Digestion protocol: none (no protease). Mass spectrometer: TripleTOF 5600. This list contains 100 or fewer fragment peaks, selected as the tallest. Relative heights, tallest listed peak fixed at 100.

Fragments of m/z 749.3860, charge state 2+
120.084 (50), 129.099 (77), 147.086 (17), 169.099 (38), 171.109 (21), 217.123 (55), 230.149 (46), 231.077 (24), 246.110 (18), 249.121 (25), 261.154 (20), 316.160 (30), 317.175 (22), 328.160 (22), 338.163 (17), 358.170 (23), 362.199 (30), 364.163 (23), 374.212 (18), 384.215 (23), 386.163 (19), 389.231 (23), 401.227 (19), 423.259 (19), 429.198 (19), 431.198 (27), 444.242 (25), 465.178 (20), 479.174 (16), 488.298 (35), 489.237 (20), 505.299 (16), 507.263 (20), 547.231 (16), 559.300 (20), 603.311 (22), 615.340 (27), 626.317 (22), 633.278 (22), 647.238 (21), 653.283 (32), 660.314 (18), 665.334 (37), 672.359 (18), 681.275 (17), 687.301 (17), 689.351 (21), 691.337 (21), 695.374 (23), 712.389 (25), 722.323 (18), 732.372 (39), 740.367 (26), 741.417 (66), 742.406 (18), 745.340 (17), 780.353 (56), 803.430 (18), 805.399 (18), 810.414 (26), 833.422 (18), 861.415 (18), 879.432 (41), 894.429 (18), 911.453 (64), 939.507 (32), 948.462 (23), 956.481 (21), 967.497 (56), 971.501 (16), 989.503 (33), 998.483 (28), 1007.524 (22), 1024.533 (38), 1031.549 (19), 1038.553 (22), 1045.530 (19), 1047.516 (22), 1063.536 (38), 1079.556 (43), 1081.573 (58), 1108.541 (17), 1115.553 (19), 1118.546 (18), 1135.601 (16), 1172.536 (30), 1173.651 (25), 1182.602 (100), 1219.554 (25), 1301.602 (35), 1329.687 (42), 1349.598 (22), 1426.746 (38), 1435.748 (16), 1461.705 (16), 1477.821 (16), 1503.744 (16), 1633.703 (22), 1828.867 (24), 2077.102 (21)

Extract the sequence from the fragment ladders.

With a charge of 2+, the precursor at m/z 749.3860 amounts to 1496.757 Da as a neutral molecule.

Take water plus a proton (19.018) as the start and read the y series from the C-terminus:
y2 261.154: +242.136 = perhaps E + L/I, or K + N (order unknown)
y3 362.199: +101.045 = T
y ion 695.374: +333.175 = residues not identified by this step
y ion 810.414: +115.040 = D
y ion 911.453: +101.039 = T
y ion 1024.533: +113.080 = L/I
y ion 1081.573: +57.040 = G
y ion 1182.602: +101.029 = T
y ion 1329.687: +147.085 = F
y ion 1426.746: +97.059 = P
Delta (MH+ - last y): 71.02 = A

We read the b series from the N-terminus, starting from a proton (1.007):
b2 169.099: +168.092 = perhaps A + P (order unknown)
b3 316.160: +147.061 = F

Combined: APFTGLTD{333.175}T{242.136}. These steps give only the mass of each gap. Any L could be I.

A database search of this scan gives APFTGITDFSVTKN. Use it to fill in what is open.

FSV accounts for the 333.175 gap (calc. 333.169).
KN accounts for the 242.136 gap (calc. 242.138).
The peptide's calculated mass is 1496.751 Da.

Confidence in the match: confident
Ion assignments:
1182.602,y11+
911.453,y8+
1081.573,y10+
1329.687,y12+
1063.536,y10-H2O+
169.099,b2+
1426.746,y13+
1024.533,y9+
665.334,y12++
316.160,b3+
362.199,y3+
810.414,y7+
740.367,precursor-H2O++
1219.554,b12-H2O+
444.242,y4-NH3+
695.374,y6+
1007.524,y9-NH3+
261.154,y2+
894.429,y8-NH3+
1118.546,b11-H2O+